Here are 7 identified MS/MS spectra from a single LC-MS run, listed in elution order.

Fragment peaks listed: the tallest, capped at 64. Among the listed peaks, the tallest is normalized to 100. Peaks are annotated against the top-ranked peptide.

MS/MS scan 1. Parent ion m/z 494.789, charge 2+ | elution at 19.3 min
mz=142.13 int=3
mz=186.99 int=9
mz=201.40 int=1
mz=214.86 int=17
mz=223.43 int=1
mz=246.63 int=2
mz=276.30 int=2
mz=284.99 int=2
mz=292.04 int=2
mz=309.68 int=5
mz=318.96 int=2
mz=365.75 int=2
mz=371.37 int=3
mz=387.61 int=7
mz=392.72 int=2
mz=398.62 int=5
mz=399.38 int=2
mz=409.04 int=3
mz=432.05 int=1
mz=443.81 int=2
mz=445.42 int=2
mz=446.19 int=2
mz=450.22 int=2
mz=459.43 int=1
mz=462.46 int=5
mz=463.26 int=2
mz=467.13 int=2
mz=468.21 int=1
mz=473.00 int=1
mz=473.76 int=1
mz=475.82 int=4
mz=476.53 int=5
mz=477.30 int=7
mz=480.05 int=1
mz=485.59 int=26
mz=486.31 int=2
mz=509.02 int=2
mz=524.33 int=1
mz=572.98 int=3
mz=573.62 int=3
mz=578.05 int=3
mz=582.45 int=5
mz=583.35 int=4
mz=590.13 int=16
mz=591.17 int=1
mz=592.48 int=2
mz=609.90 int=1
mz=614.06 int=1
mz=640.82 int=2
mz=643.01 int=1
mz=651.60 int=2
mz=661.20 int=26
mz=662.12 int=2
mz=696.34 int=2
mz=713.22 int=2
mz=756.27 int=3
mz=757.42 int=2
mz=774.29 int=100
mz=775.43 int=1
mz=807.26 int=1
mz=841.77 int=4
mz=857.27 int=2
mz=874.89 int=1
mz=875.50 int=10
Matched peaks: 590.13 is y5 | 661.20 is y6 | 774.29 is y7 | 387.61 is y7^2 | 875.50 is y8 | 214.86 is b2 | 756.27 is y7-H2O | 186.99 is a2 | 485.59 is prec-H2O^2 | 591.17 is y5 13C | 662.12 is y6 13C | 757.42 is y7-H2O 13C | 775.43 is y7 13C
First choice: ITIAQSVEK
Est. probability: 99%
Share of listed intensity explained: 64%
Bonds covered: 4 of 8
Neutral mass: 987.563 Da
Order not shown by the fragments: Q5-K9

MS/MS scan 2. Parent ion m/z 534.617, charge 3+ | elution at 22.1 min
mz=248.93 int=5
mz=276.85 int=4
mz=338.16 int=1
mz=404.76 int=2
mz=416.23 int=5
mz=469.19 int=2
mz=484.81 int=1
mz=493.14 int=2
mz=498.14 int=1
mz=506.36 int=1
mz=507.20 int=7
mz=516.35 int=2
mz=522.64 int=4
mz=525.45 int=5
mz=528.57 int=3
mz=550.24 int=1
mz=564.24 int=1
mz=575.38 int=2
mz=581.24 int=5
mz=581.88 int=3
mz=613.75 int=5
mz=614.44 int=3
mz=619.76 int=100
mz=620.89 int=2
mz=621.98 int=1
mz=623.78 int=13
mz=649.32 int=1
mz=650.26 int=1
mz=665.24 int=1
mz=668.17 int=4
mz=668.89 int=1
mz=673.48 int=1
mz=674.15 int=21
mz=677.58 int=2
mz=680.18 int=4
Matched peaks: 404.76 is y7^2 | 575.38 is y10^2 | 623.78 is y11^2
First choice: QNLPVLEGTKEM[+15.9949]AR
Est. probability: 90%
Share of listed intensity explained: 8%
Bonds covered: 3 of 13
Neutral mass: 1600.829 Da
Order not shown by the fragments: Q1-L3, V5-E7, G8-R14

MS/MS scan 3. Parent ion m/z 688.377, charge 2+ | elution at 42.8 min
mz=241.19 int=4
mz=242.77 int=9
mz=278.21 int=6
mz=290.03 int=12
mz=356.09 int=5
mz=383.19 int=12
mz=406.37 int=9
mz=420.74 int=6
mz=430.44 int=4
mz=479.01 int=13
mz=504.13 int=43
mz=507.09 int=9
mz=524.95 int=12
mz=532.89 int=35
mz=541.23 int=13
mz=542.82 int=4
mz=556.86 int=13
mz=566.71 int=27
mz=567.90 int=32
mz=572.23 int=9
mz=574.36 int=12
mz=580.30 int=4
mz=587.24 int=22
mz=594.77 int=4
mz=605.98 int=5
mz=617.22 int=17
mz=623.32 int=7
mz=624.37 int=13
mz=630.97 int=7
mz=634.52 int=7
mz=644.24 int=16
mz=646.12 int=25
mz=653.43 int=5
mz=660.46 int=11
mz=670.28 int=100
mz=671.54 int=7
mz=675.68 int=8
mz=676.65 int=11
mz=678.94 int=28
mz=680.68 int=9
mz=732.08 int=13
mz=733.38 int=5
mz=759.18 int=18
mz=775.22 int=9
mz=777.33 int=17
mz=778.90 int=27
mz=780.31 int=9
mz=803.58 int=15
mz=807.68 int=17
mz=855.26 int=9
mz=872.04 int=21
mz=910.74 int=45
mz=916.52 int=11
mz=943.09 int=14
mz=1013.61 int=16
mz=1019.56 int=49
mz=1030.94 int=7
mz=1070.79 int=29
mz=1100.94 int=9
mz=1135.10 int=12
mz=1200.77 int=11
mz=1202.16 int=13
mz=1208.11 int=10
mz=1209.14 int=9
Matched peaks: 644.24 is y6 | 759.18 is y7 | 504.13 is b4 | 617.22 is b5 | 732.08 is b6 | 855.26 is y8-NH3
First choice: VFWALDANLAQK
Est. probability: 98%
Share of listed intensity explained: 12%
Bonds covered: 3 of 11
Neutral mass: 1374.739 Da
Order not shown by the fragments: V1-A4, A7-K12

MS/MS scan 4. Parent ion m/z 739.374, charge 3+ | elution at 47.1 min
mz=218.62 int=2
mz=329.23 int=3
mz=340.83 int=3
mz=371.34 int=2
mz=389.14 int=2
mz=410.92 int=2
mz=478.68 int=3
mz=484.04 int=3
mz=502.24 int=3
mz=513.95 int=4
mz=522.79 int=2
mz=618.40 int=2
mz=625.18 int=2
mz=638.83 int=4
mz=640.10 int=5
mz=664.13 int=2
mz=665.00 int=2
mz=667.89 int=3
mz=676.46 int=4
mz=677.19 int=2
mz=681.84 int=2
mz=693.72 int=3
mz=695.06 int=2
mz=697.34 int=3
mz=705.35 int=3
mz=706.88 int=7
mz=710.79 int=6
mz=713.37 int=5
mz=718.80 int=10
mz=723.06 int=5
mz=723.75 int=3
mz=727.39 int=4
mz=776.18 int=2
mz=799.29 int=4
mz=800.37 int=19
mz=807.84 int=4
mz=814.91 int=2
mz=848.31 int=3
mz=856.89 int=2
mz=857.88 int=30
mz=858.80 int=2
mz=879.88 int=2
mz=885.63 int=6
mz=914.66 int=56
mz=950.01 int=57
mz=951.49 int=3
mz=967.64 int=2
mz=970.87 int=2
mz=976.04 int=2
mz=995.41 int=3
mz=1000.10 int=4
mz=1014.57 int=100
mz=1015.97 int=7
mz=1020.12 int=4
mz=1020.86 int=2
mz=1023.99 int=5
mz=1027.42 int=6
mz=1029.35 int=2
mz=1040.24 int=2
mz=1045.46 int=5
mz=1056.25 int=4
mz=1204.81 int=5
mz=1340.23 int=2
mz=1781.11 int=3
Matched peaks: 1204.81 is y11 | 800.37 is y14^2 | 857.88 is y15^2 | 914.66 is y16^2 | 950.01 is y17^2 | 1014.57 is y18^2 | 389.14 is b4 | 502.24 is b5 | 706.88 is b13^2 | 976.04 is b18-H2O^2
First choice: STEALDMYTALTDSKDLLTK
Est. probability: 90%
Share of listed intensity explained: 61%
Bonds covered: 7 of 19
Neutral mass: 2215.100 Da
Order not shown by the fragments: S1-T2, M7-T9, A10-D13, S14-K20

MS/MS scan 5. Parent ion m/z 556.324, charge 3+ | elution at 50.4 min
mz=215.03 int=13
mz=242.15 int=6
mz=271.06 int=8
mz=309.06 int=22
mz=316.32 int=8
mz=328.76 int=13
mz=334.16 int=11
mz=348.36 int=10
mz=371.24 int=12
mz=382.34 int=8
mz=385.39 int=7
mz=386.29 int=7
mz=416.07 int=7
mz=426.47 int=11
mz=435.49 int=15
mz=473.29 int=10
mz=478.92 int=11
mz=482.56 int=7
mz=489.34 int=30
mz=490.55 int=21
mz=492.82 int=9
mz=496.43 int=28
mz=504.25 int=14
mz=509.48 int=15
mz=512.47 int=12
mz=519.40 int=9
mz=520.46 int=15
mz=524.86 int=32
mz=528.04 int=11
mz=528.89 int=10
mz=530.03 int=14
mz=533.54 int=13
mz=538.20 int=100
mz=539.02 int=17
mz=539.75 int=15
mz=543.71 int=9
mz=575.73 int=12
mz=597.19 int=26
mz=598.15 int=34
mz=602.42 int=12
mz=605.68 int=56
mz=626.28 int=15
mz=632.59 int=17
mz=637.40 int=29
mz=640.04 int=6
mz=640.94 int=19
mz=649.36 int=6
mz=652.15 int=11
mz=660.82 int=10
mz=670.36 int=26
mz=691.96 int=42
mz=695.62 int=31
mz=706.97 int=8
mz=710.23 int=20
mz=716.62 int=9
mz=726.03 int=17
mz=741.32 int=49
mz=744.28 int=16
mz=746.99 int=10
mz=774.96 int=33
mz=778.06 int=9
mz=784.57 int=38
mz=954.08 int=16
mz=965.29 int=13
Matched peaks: 416.07 is y3 | 473.29 is y4 | 670.36 is y12^2 | 598.15 is b11^2 | 626.28 is b12^2 | 746.99 is b14^2 | 271.06 is y2-NH3 | 382.34 is b7-H2O^2 | 524.86 is b10-H2O^2
First choice: SQLPLIEAITQGQLR
Est. probability: 90%
Share of listed intensity explained: 13%
Bonds covered: 4 of 14
Neutral mass: 1665.950 Da
Order not shown by the fragments: S1-L3, P4-Q11, Q13-L14

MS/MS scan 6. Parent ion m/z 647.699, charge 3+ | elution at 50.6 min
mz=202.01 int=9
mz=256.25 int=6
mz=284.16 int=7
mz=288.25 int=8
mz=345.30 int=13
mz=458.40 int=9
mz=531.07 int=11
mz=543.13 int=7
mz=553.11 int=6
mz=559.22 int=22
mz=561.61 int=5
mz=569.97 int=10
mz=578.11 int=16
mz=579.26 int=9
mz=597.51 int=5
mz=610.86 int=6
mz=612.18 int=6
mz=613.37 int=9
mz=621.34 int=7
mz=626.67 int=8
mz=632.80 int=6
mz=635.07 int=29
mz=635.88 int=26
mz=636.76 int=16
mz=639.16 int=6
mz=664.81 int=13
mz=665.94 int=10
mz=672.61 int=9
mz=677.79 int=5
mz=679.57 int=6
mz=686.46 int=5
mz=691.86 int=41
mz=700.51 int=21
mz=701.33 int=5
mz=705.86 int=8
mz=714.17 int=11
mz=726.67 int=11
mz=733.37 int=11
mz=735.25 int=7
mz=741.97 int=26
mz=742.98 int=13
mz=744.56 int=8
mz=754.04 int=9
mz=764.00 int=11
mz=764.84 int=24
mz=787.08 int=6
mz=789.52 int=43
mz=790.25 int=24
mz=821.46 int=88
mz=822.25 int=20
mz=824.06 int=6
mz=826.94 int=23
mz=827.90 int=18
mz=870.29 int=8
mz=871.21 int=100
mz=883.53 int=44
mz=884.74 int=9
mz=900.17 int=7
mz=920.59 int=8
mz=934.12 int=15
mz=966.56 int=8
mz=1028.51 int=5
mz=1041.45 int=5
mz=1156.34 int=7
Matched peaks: 288.25 is y2 | 345.30 is y3 | 458.40 is y4 | 559.22 is y5 | 1041.45 is y9 | 578.11 is y10^2 | 705.86 is y12^2 | 920.59 is y16^2 | 531.07 is b5 | 787.08 is b7 | 900.17 is b8 | 1028.51 is b9 | 1156.34 is b10 | 635.07 is b11^2 | 691.86 is b12^2 | 883.53 is b16^2 | 632.80 is y11-H2O^2 | 733.37 is b13-H2O^2
First choice: TTNDVQQIQQLITIGIR
Est. probability: 90%
Share of listed intensity explained: 26%
Bonds covered: 12 of 16
Neutral mass: 1940.075 Da
Order not shown by the fragments: T2-V5

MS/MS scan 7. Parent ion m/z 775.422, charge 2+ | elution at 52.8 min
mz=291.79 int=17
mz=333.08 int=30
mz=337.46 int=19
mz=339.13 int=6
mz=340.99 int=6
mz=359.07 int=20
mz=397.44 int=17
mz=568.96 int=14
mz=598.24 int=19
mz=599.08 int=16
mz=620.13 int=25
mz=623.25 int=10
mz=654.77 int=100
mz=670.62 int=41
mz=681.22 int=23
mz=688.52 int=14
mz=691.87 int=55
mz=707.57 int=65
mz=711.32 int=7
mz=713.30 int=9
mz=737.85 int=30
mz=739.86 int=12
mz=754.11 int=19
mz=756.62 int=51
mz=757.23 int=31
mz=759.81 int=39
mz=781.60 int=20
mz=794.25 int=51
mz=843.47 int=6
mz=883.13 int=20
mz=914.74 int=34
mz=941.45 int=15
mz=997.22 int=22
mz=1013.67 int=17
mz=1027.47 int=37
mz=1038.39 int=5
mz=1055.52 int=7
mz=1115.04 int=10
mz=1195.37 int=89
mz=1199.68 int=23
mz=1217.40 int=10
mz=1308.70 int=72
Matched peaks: 333.08 is y3 | 756.62 is y6 | 843.47 is y7 | 1027.47 is y9 | 1195.37 is y11 | 598.24 is y11^2 | 1308.70 is y12 | 654.77 is y12^2 | 707.57 is b7 | 794.25 is b8 | 941.45 is b9 | 1217.40 is b11 | 1199.68 is b11-H2O
First choice: IQLPAALSFFEGTR
Est. probability: 99%
Share of listed intensity explained: 50%
Bonds covered: 7 of 13
Neutral mass: 1548.829 Da
Order not shown by the fragments: I1-Q2, P4-A5, A6-L7, F10-E11, G12-R14

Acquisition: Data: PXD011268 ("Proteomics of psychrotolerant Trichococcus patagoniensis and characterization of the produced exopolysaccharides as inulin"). In terms of species, the sample is from Trichococcus patagoniensis. Experimental condition: strain: DSM 18806T; material: cells; treatment: growth at 30 °C; extract: French press lysate, in-gel tryptic digest; fraction: gel slice a. Proteins were proteolysed with trypsin. The peptide ions were fragmented by CID; the mass spectrometer was LTQ Orbitrap. Fragment masses are of low resolution, good to about 0.5 m/z.